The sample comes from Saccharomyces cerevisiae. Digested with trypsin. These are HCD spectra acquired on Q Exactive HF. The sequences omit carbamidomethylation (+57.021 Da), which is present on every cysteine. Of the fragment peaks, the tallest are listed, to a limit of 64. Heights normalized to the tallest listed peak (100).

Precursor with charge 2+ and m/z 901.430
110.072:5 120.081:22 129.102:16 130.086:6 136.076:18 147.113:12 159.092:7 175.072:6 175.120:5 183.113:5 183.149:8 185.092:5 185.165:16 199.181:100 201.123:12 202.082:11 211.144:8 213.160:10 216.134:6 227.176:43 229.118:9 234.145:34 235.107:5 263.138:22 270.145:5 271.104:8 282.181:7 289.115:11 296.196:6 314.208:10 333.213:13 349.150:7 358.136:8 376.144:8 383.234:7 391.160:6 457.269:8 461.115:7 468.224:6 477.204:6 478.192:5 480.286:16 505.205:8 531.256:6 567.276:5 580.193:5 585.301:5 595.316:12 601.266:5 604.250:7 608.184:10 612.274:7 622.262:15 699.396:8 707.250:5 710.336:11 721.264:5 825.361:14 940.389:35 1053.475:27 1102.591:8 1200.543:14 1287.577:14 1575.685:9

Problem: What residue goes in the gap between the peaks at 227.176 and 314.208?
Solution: Gap of 87.032 observed, consistent with residue mass 87.032 for serine (S).

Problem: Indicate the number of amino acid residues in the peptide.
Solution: The peptide is 16 residues long.

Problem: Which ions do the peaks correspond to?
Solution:
147.11 y1 +K
234.15 y2 +S
333.21 y3 +V
480.29 y4 +F
710.34 y6 +DD
825.36 y7 +D
940.39 y8 +D
1053.48 y9 +I
1200.54 y10 +F
1287.58 y11 +S
1575.69 y14 +SSN
227.18 b2 +LI
314.21 b3 +S
129.10 y1-H2O
130.09 y1-NH3
216.13 y2-H2O
296.20 b3-H2O
383.23 b4-H2O
199.18 a2
175.07 internal SS
183.11 internal IS-H2O
201.12 internal IS
202.08 internal SN
229.12 internal ID
235.11 internal SF
271.10 internal SSN-H2O
289.12 internal SSN
349.15 internal NSF
376.14 internal SSNS
461.12 internal DDDD
120.08 imm. F

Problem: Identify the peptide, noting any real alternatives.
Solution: LISSNSFIDDDDFVSK (prob. 0.99)

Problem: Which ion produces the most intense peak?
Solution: The peak at m/z 199.181 belongs to a2, i.e. the first 2 residues (LI), charge 1+, minus CO.

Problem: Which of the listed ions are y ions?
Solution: y1, y2, y3, y4, y6, y7, y8, y9, y10, y11 and y14.

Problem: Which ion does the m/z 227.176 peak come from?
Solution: The peak at m/z 227.176 is the ion b2, which here means the first 2 residues (LI), charge 1+.

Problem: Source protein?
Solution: Polyphosphatidylinositol phosphatase INP53 (INP53, Q12271), residues 449 to 464.